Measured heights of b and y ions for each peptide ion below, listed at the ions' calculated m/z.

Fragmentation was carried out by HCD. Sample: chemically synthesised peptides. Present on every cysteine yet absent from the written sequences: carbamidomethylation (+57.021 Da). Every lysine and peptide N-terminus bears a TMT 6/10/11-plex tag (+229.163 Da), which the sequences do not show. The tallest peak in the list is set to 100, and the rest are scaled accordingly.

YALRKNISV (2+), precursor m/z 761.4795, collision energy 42
393.234 [100] b1
464.271 [76] b2
545.860 [12] b5++
565.366 [7] y8++
577.355 [46] b3
602.882 [69] b6++
659.424 [25] b7++
702.940 [33] b8++
733.456 [43] b4
789.503 [29] y5
945.604 [12] y6
1058.688 [8] y7
1129.725 [17] y8
1204.757 [11] b6

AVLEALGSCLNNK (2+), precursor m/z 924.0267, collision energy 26
301.207 [52] b1
376.276 [33] y1
400.276 [80] b2
490.319 [24] y2
513.360 [62] b3
603.329 [2] y9++
604.362 [28] y3
642.402 [86] b4
713.440 [74] b5
717.446 [17] y4
773.927 [1] y12++
826.524 [92] b6
877.476 [22] y5
883.545 [28] b7
964.508 [31] y6
970.577 [15] b8
1021.530 [100] y7
1130.608 [8] b9
1134.614 [38] y8
1205.651 [42] y9
1243.692 [8] b10
1334.694 [27] y10
1447.778 [25] y11
1546.846 [12] y12

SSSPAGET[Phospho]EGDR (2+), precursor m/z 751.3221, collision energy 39
175.119 [100] y1
317.202 [32] b1
347.167 [46] y3
404.234 [33] b2
476.210 [35] y4
491.266 [67] b3
659.356 [39] b5
716.378 [26] b6
845.420 [37] b7

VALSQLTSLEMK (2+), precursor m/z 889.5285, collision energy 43
329.239 [97] b1
376.276 [77] y1
400.276 [100] b2
507.316 [32] y2
513.360 [42] b3
600.392 [38] b4
636.359 [27] y3
728.450 [37] b5
749.443 [12] y4
836.475 [18] y5
841.534 [14] b6
937.523 [21] y6
942.582 [10] b7
1029.614 [12] b8

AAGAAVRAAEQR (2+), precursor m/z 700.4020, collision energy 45
175.119 [91] y1
301.207 [73] b1
303.178 [100] y2
372.244 [32] b2
413.758 [11] b7++
429.266 [32] b3
500.303 [56] b4
503.257 [11] y4
549.317 [15] b10++
571.340 [88] b5
574.294 [22] y5
613.346 [6] b11++
670.409 [65] b6
826.510 [8] b7
1097.626 [8] b10

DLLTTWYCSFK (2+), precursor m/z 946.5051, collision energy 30
345.197 [56] b1
376.276 [76] y1
458.281 [63] b2
523.344 [33] y2
571.365 [100] b3
610.376 [35] y3
672.413 [55] b4
770.407 [49] y4
773.461 [49] b5
933.470 [81] y5
959.540 [34] b6
1119.549 [53] y6
1220.597 [36] y7
1321.645 [63] y8

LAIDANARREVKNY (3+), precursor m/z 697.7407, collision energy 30
343.254 [12] b1
414.291 [8] b2
519.301 [6] y6++
527.375 [3] b3
527.814 [5] b8++
597.351 [3] y7++
605.865 [11] b9++
632.870 [6] y8++
642.402 [61] b4
653.382 [5] y3
670.386 [5] b10++
689.891 [3] y9++
713.440 [2] b5
725.410 [100] y10++
752.450 [5] y4
782.923 [5] y11++
827.482 [5] b6
839.465 [3] y12++
874.984 [14] y13++
881.493 [5] y5
1037.594 [3] y6